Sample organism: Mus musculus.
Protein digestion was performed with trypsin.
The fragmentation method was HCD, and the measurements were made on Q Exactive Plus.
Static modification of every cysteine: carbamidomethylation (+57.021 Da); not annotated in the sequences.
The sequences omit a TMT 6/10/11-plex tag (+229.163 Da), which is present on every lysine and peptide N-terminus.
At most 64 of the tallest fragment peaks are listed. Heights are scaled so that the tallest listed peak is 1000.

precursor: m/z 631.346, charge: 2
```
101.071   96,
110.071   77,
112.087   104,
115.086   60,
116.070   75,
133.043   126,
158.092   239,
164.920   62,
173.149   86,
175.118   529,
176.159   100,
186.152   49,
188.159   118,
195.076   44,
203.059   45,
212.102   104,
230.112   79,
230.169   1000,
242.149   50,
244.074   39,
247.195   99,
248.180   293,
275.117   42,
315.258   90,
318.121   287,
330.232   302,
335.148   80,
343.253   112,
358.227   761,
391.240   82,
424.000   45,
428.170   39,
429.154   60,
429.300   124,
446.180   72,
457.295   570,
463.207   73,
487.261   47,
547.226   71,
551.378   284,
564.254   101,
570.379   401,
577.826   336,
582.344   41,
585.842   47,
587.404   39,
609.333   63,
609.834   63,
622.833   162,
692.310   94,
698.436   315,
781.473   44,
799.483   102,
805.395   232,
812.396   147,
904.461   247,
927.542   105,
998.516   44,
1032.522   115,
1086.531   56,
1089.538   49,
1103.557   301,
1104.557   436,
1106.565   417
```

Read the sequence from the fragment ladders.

Precursor: m/z 631.346; charge: 2+; neutral mass: 1260.677 Da.

y series (read from the C-terminus; start 19.018, water plus a proton):
y1 175.118: +156.100 = R
y2 335.148: +160.030 = C(+57.02)
y3 463.207: +128.059 = Q
y4 564.254: +101.047 = T
y5 692.310: +128.056 = Q
y6 805.395: +113.085 = L/I
y7 904.461: +99.066 = V
The last y ion falls 357.22 short of MH+, which corresponds to Q with the terminal +229.16

b series (read from the N-terminus; start 1.007, a proton):
b1 358.227: +357.220 = Q with the terminal +229.16
b2 457.295: +99.068 = V
b3 570.379: +113.084 = L/I
b4 698.436: +128.057 = Q
b5 799.483: +101.047 = T
b6 927.542: +128.059 = Q
Gap between the last b ion and the whole peptide (MH+, less water): 316.13 = a gap that fits C(+57.02) + R (order open)

For the matched peptide, QVLQTQCR, the calculated mass is 1260.681 Da. The masses do not tell L from I, so that choice is not read from the ladders.

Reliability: almost certain
Identified fragments:
ion	m/z
Imm-Q	101.071
Imm-R-NH3	112.087
Imm-C(cam)	133.043
y1-NH3	158.092
y1	175.118
internal-QT-H2O	212.102
internal-QT	230.112
tag ion	230.169
internal-LQ	242.149
y2-NH3	318.121
a1	330.232
y2	335.148
b1	358.227
a2	429.300
y3-NH3	446.180
b2	457.295
y3	463.207
y4-NH3	547.226
y4	564.254
b3	570.379
prec-NH3²⁺	622.833
y5	692.310
b4	698.436
b5-H2O	781.473
b5	799.483
y6	805.395
y7	904.461
b6	927.542